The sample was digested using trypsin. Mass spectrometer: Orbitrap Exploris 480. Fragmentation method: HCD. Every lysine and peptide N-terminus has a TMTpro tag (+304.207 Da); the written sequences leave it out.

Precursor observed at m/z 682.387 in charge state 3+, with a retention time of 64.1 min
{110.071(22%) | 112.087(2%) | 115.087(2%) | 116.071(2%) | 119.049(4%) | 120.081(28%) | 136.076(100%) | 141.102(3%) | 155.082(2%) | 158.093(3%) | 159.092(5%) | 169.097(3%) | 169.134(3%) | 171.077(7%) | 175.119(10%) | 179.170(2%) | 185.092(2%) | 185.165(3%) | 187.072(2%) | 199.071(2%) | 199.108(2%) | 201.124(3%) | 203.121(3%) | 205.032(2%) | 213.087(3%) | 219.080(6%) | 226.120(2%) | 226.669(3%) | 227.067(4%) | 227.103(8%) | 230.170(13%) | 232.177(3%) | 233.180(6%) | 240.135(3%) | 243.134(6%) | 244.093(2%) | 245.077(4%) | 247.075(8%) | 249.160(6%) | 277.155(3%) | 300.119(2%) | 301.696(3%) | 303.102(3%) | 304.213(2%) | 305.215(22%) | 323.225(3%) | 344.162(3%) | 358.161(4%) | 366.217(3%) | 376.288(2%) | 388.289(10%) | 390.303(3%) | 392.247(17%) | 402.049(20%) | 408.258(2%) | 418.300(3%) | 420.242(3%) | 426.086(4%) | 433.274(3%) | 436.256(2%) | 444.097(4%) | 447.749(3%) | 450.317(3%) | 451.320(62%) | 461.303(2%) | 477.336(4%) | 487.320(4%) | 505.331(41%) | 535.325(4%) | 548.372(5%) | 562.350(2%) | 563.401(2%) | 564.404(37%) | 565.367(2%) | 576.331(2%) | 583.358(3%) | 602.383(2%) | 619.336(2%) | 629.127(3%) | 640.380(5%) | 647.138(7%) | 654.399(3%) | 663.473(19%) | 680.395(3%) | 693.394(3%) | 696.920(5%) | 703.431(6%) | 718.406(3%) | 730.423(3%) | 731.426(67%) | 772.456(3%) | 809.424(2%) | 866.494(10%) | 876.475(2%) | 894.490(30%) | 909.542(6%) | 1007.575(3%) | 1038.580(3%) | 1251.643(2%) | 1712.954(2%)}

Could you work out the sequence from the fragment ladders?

For precursor m/z 682.387 and charge 3+: neutral mass 2044.139 Da.

The y ions, taken from the C-terminus, build up from water plus a proton (19.018):
y1 451.320: +432.302 = K(+304.21)
y2 564.404: +113.084 = L/I
y3 663.473: +99.069 = V
y5 909.542: +246.069 = possibly D + M
y6 1038.580: +129.038 = E
Delta mass, final y ion to intact peptide (MH+): 1006.57 = residues not identified by this step

b ladder, starting at 1.007 for a proton, read from the N-terminus:
b1 392.247: +391.240 = S with the terminal +304.21
b2 505.331: +113.084 = L/I
b3 602.383: +97.052 = P
b4 731.426: +129.043 = E
b5 894.490: +163.064 = Y
b6 1007.575: +113.085 = L/I
b8 1251.643: +244.068 = possibly D + E

Joining the ladders at b 1251.643 and y 909.542: 115.03 = perhaps D
Joining the ladders at b 1251.643 and y 663.473: 131.04 = M

What the steps support is SLPEYLE[115.03]MVLK; they leave the rest open. L = Leu or Ile.

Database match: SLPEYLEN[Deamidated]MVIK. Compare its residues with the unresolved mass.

N[Deamidated] accounts for the 115.03 gap (calc. 115.027).
The peptide's calculated mass is 2044.141 Da.

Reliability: firm
Fragment ions:
- imm(Y), 136.076
- int(PE-CO), 199.108
- int(N[Deamidated]M-CO), 219.080
- int(EN[Deamidated]-H2O), 227.067
- int(PE), 227.103
- int(LE), 243.134
- int(EN[Deamidated]), 245.077
- int(N[Deamidated]M), 247.075
- int(YL-CO), 249.160
- int(YL), 277.155
- tag ion, 305.215
- int(LEN[Deamidated]), 358.161
- b1, 392.247
- y1, 451.320
- a2, 477.336
- b2-H2O, 487.320
- b2, 505.331
- y2, 564.404
- y7²⁺, 576.331
- b3, 602.383
- y3, 663.473
- a4, 703.431
- b4, 731.426
- a5, 866.494
- b5-H2O, 876.475
- b5, 894.490
- y5, 909.542
- b6, 1007.575
- y6, 1038.580
- b8, 1251.643